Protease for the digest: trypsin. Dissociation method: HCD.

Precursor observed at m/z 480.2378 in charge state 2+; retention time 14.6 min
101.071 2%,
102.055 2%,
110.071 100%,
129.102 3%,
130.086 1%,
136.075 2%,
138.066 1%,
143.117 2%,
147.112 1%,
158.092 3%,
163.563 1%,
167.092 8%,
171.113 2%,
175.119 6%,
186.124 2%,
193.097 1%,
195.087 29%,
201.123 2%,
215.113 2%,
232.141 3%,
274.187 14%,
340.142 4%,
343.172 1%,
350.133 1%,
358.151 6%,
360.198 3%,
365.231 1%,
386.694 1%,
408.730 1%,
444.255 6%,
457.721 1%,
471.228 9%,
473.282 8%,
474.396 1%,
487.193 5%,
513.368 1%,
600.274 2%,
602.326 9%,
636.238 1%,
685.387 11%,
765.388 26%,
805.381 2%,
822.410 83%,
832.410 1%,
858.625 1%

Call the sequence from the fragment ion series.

Precursor (2+) at m/z 480.2378: neutral mass 958.461 Da.

In the y series, reading runs from the C-terminus and begins at water plus a proton (19.018):
y1 175.119: +156.101 = R
y2 232.141: +57.022 = G
y3 360.198: +128.057 = Q
y4 473.282: +113.084 = L/I
y5 602.326: +129.044 = E
y6 765.388: +163.062 = Y
y7 822.410: +57.022 = G
Mass difference, last y ion to MH+: 137.06 = H

The b-ion series, read from the N-terminus, with a start of 1.007 (one proton):
b2 195.087: +194.080 = possibly G + H (order not shown)
b3 358.151: +163.064 = Y
b4 487.193: +129.042 = E
b5 600.274: +113.081 = L/I
Delta mass, final b ion to full peptide (MH+ minus water): 341.18 = unidentified residues

Answer: the peptide is HGYELQGR, with calculated mass 958.462 Da. Caveat: nothing in these steps tells L from I.

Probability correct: 99%
Marked peaks: 110.071: immonium H, 822.410: y7, 195.087: b2, 765.388: y6, 471.228: precursor-18^2, 602.326: y5, 473.282: y4, 167.092: a2, 175.119: y1, 358.151: b3, 487.193: b4, 340.142: b3-18, 232.141: y2, 158.092: y1-17, 360.198: y3, 102.055: immonium E, 600.274: b5, 136.075: immonium Y, 215.113: y2-17, 805.381: y7-17, 101.071: immonium Q, 343.172: y3-17, 350.133: int. GYE